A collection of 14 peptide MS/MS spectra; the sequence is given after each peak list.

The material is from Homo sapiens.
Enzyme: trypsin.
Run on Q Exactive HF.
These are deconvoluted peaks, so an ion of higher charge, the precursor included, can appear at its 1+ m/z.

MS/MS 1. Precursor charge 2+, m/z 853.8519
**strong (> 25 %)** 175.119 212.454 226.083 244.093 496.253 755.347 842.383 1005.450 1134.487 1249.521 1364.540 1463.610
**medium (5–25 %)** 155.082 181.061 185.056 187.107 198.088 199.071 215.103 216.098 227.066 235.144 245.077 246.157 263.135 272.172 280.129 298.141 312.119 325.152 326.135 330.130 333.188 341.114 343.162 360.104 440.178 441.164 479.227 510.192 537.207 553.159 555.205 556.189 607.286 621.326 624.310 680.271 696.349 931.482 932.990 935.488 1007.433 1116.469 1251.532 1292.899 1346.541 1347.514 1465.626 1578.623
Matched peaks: 175.119 y1 +R; 246.157 y2 +A; 333.188 y3 +S; 496.253 y4 +Y; 624.310 y5 +Q; 755.347 y6 +M; 842.383 y7 +S; 1005.450 y8 +Y; 1134.487 y9 +E; 1249.521 y10 +D; 1364.540 y11 +D; 1463.610 y12 +V; 1578.623 y13 +D; 244.093 b2 +QD; 343.162 b3 +V; 479.227 y4-NH3; 607.286 y5-NH3; 1116.469 y9-H2O; 1346.541 y11-H2O; 1347.514 y11-NH3; 226.083 b2-H2O; 227.066 b2-NH3; 325.152 b3-H2O; 326.135 b3-NH3; 440.178 b4-H2O; 441.164 b4-NH3; 555.205 b5-H2O; 556.189 b5-NH3; 216.098 a2; 187.107 int. DV-CO; 215.103 int. DV; 245.077 int. DE; 330.130 int. DVD; 360.104 int. DDE
Candidate: QDVDDEYSMQYSAR [near certain, 99%]
Mods: none
Bond coverage: 13 of 13

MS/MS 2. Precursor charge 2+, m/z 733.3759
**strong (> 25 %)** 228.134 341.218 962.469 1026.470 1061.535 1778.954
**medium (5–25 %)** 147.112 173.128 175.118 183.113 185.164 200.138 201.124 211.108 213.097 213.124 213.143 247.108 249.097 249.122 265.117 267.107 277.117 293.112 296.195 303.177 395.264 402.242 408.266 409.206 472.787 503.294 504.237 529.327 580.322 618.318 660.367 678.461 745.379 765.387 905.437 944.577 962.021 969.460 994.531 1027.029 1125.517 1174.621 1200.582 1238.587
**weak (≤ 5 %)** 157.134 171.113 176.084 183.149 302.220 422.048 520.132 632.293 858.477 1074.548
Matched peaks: 175.118 y1 +R; 303.177 y2 +Q; 402.242 y3 +V; 503.294 y4 +T; 618.318 y5 +D; 765.387 y6 +F; 969.460 y8 +GM[+15.9949]; 1026.470 y9 +G; 1125.517 y10 +V; 228.134 b2 +LN; 341.218 b3 +L; 962.469 y9-CH4SO; 1061.535 y10-CH4SO; 1174.621 y11-CH4SO; 211.108 b2-NH3; 200.138 a2
Candidate: LNLVGGM[+15.9949]FDTVQR [near certain, 99%]
Mods: oxidation on M7
Bond coverage: 10 of 12

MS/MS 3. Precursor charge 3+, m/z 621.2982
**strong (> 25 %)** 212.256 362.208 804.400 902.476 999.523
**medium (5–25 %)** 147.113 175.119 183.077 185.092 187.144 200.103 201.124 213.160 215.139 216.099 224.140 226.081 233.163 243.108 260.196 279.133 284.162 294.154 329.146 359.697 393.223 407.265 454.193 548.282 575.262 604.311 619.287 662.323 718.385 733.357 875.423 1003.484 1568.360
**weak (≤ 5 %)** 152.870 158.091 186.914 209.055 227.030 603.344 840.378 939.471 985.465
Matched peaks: 175.119 y1 +R; 548.282 y5; 662.323 y6 +N; 733.357 y7 +A; 804.400 y8 +A; 875.423 y9 +A; 1003.484 y10 +Q; 200.103 b2 +AQ; 329.146 b3 +E; 158.091 y1-NH3; 985.465 y10-H2O; 183.077 b2-NH3; 454.193 b5-NH3
Candidate: AQEAAAAVM[+15.9949]QAAANSAQSR [near certain, 99%]
Mods: oxidation on M9
Bond coverage: 9 of 18

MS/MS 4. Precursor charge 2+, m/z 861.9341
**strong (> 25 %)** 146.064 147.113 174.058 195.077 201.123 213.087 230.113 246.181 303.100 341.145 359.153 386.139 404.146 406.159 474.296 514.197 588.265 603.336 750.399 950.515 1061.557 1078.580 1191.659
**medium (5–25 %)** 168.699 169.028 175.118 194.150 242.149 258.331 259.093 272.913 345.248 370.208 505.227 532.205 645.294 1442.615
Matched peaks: 147.113 y1 +K; 246.181 y2 +V; 345.248 y3 +V; 474.296 y4 +E; 603.336 y5 +E; 750.399 y6 +F; 950.515 y8 +SI; 1078.580 y9 +Q; 1191.659 y10 +L; 174.058 b1 +[+42.0106]-M; 303.100 b2 +E; 404.146 b3 +T; 532.205 b4 +Q; 645.294 b5 +L; 1061.557 y9-NH3; 386.139 b3-H2O; 514.197 b4-H2O; 146.064 a1; 201.123 int. SI; 230.113 int. TQ; 242.149 int. QL; 259.093 int. EE; 341.145 int. ETQ-H2O; 359.153 int. ETQ; 370.208 int. QLQ; 406.159 int. FEE; 505.227 int. FEEV
Candidate: [+42.0106]-METQLQSIFEEVVK [near certain, 99%]
Mods: acetylation on the N-terminus
Bond coverage: 12 of 13

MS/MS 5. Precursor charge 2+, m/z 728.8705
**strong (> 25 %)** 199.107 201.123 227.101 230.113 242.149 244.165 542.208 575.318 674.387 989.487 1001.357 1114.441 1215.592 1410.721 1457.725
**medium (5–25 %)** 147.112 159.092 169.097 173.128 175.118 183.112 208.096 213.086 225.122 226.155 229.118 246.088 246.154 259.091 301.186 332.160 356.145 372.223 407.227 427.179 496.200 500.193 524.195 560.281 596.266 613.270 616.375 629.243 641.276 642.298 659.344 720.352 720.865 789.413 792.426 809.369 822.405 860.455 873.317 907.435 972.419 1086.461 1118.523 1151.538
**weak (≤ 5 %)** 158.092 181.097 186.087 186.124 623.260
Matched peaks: 147.112 y1 +K; 244.165 y2 +P; 407.227 y3 +Y; 575.318 y5 +PA; 674.387 y6 +V; 789.413 y7 +D; 860.455 y8 +A; 989.487 y9 +E; 1118.523 y10 +E; 1215.592 y11 +P; 242.149 b2 +LQ; 226.155 y2-H2O; 225.122 b2-NH3; 720.352 parent-NH3++; 332.160 int. PAY; 356.145 int. PEE; 427.179 int. PEEA; 542.208 int. PEEAD; 641.276 int. PEEADV
Candidate: LQPEEADVPAYPK [near certain, 99%]
Mods: none
Bond coverage: 10 of 12

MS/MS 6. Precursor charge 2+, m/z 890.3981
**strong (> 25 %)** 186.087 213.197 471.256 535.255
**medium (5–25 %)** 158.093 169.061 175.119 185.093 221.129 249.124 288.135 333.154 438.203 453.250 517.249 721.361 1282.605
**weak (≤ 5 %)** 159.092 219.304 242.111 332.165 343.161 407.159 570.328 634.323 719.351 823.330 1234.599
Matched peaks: 438.203 y4; 634.323 y6 +VP; 721.361 y7 +S; 186.087 b2 +GQ; 333.154 b3 +F; 535.255 b5 +TT; 471.256 y5-CH4SO; 570.328 y6-CH4SO; 1282.605 y12-CH4SO; 169.061 b2-NH3; 517.249 b5-H2O; 158.093 a2; 221.129 int. FT-CO; 242.111 int. PGS; 249.124 int. FT
Candidate: GQFTTDFDFSVPGSM[+15.9949]K [very likely, 90%]
Mods: oxidation on M15
Bond coverage: 6 of 15

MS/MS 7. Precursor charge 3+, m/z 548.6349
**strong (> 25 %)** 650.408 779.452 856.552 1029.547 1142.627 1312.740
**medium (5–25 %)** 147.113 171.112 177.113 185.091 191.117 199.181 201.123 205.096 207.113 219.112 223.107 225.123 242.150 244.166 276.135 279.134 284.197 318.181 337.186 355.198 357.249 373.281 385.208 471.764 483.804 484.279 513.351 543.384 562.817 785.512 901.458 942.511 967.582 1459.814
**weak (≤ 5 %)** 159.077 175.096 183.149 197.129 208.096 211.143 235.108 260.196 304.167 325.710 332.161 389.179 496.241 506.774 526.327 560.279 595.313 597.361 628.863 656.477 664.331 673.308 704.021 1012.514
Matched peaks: 147.113 y1 +K; 260.196 y2 +L; 357.249 y3 +P; 513.351 y4 +R; 650.408 y5 +H; 325.710 y5++; 779.452 y6 +E; 942.511 y7 +Y; 471.764 y7++; 1029.547 y8 +S; 1142.627 y9 +L; 1312.740 y11 +GI; 1459.814 y12 +F; 185.091 b2 +[+42.0106]-AA; 332.161 b3 +F; 389.179 b4 +G; 1012.514 y8-NH3; 506.774 y8-NH3++; 562.817 y9-H2O++; 304.167 a3; 171.112 int. GI; 183.149 int. PL-CO; 191.117 int. AF-CO; 201.123 int. LS; 205.096 int. FG; 211.143 int. PL; 219.112 int. AF; 276.135 int. AFG; 284.197 int. GIL; 318.181 int. FGI
Candidate: [+42.0106]-AAFGILSYEHRPLK [near certain, 99%]
Mods: acetylation on the N-terminus
Bond coverage: 12 of 13

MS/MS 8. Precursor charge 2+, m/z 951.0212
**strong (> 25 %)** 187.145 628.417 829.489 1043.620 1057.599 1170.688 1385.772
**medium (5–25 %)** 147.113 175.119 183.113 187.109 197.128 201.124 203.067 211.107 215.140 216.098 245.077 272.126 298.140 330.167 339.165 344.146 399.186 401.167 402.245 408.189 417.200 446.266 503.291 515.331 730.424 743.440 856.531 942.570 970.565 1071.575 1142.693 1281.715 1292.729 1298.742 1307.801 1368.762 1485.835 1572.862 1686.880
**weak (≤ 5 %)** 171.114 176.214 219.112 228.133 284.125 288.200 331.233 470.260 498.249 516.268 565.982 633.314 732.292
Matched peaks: 175.119 y1 +R; 288.200 y2 +L; 402.245 y3 +N; 515.331 y4 +L; 628.417 y5 +L; 743.440 y6 +D; 856.531 y7 +I; 970.565 y8 +N; 1057.599 y9 +S; 1170.688 y10 +I; 1298.742 y11 +Q; 1385.772 y12 +S; 1686.880 y15 +DSV; 215.140 b2 +TL; 330.167 b3 +D; 417.200 b4 +S; 516.268 b5 +V; 1281.715 y11-NH3; 1368.762 y12-NH3; 197.128 b2-H2O; 399.186 b4-H2O; 498.249 b5-H2O; 187.145 a2; 183.113 int. IS-H2O; 187.109 int. SV; 201.124 int. IS; 203.067 int. DS; 216.098 int. SQ; 228.133 int. NI
Candidate: TLDSVSQISNIDLLNLR [near certain, 99%]
Mods: none
Bond coverage: 15 of 16

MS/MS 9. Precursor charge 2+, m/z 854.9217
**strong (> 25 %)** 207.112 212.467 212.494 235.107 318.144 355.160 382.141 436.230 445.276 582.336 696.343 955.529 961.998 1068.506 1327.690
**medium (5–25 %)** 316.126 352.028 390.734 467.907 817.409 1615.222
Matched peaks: 445.276 y4; 582.336 y5 +H; 955.529 y8 +PLY; 1327.690 y12; 235.107 b2 +YA; 382.141 b3 +M[+15.9949]; 318.144 b3-CH4SO; 207.112 a2; 436.230 int. HNAI; 696.343 int. PLYHNA
Candidate: YAM[+15.9949]PSSTPLYHNAIK [very likely, 90%]
Mods: oxidation on M3
Bond coverage: 5 of 14

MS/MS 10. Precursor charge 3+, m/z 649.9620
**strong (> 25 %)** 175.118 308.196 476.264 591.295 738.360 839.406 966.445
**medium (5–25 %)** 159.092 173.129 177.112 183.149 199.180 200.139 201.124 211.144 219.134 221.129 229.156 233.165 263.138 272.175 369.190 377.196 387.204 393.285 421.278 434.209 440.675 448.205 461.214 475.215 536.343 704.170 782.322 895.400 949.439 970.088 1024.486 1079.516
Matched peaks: 175.118 y1 +R; 377.196 y3 +AM; 476.264 y4 +V; 591.295 y5 +D; 738.360 y6 +F; 839.406 y7 +T; 1024.486 y10 +GGA; 233.165 a2; 159.092 imm. W
Candidate: LFSM[+15.9949]ENWGGATFDVAMR [very likely, 90%]
Mods: oxidation on M4
Bond coverage: 7 of 16

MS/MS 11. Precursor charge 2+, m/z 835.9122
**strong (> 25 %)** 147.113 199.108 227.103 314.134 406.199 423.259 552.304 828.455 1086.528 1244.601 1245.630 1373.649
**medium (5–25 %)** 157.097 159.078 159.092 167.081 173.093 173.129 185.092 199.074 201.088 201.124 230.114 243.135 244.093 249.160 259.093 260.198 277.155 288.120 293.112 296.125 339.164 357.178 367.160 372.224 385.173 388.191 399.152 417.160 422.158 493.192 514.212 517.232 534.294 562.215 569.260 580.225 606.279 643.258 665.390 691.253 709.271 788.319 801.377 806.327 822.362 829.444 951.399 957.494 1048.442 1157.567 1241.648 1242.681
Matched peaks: 147.113 y1 +K; 260.198 y2 +L; 423.259 y3 +Y; 552.304 y4 +E; 665.390 y5 +I; 828.455 y6 +Y; 957.494 y7 +E; 1086.528 y8 +E; 1157.567 y9 +A; 1244.601 y10 +S; 1373.649 y11 +E; 201.124 b2 +LS; 534.294 y4-H2O; 173.129 a2; 288.120 int. ESA; 296.125 int. SPE-H2O; 314.134 int. SPE; 385.173 int. PESA; 406.199 int. EYI; 417.160 int. ESAE; 422.158 int. EEY; 493.192 int. AEEY; 514.212 int. PESAE; 569.260 int. YIEY; 643.258 int. PESAEE
Candidate: LSPESAEEYIEYLK [near certain, 99%]
Mods: none
Bond coverage: 12 of 13

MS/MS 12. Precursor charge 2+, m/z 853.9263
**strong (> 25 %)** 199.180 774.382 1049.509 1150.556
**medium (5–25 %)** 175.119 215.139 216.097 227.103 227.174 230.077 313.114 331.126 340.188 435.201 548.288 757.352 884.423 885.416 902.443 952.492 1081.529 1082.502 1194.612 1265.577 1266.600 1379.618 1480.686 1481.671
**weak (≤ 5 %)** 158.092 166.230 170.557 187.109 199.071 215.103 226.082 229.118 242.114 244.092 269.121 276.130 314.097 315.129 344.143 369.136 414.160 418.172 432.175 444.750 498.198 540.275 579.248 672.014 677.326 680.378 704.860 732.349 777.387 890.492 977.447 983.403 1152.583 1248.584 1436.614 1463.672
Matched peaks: 175.119 y1 +R; 435.201 y3 +ME; 548.288 y4 +I; 677.326 y5 +E; 774.382 y6 +P; 902.443 y7 +Q; 1049.509 y8 +F; 1150.556 y9 +T; 1265.577 y10 +D; 1379.618 y11 +N; 1480.686 y12 +T; 227.174 b2 +LI; 158.092 y1-NH3; 418.172 y3-NH3; 757.352 y6-NH3; 884.423 y7-H2O; 885.416 y7-NH3; 1463.672 y12-NH3; 540.275 b5-NH3; 199.180 a2; 215.139 int. IT; 216.097 int. TN; 227.103 int. PE; 230.077 int. ND; 313.114 int. TND-H2O; 331.126 int. TND; 340.188 int. PEI; 432.175 int. TNDT
Candidate: LITNDTFQPEIMER [near certain, 99%]
Mods: none
Bond coverage: 11 of 13

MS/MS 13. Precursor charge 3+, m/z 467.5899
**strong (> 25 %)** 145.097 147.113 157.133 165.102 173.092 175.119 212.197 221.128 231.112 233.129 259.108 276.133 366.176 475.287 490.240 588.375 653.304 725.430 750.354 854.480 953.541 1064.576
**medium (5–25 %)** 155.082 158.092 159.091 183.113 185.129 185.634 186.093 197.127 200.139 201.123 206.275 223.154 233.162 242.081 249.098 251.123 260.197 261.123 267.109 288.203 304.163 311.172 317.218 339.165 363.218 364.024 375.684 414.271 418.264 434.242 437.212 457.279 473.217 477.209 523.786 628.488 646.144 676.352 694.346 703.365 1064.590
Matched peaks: 147.113 y1 +K; 260.197 y2 +L; 317.218 y3 +G; 418.264 y4 +T; 475.287 y5 +G; 588.375 y6 +L; 725.430 y7 +H; 363.218 y7++; 854.480 y8 +E; 953.541 y9 +V; 173.092 b2 +AT; 201.123 y4-NH3++; 457.279 y5-H2O; 1064.576 y10-NH3; 155.082 b2-H2O; 145.097 a2; 366.176 int. VEH; 437.212 int. EHLG
Candidate: ATFQVEHLGTGLK [near certain, 99%]
Mods: none
Bond coverage: 10 of 12

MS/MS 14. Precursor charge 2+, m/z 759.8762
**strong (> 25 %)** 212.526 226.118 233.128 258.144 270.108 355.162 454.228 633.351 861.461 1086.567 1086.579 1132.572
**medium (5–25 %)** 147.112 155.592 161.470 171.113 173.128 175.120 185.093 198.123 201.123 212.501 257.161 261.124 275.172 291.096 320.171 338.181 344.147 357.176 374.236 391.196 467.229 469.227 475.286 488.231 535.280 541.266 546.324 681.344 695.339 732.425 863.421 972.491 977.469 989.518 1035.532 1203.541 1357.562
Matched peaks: 147.112 y1 +K; 275.172 y2 +Q; 374.236 y3 +V; 475.286 y4 +T; 546.324 y5 +A; 633.351 y6 +S; 732.425 y7 +V; 861.461 y8 +E; 989.518 y9 +Q; 1086.579 y10 +P; 270.108 b3 +GDP; 257.161 y2-H2O; 258.144 y2-NH3; 972.491 y9-NH3; 535.280 y10-NH3++; 355.162 int. PQE; 357.176 int. QEV; 454.228 int. PQEV
Candidate: GDPYPQEVSATVQK [near certain, 99%]
Mods: none
Bond coverage: 11 of 13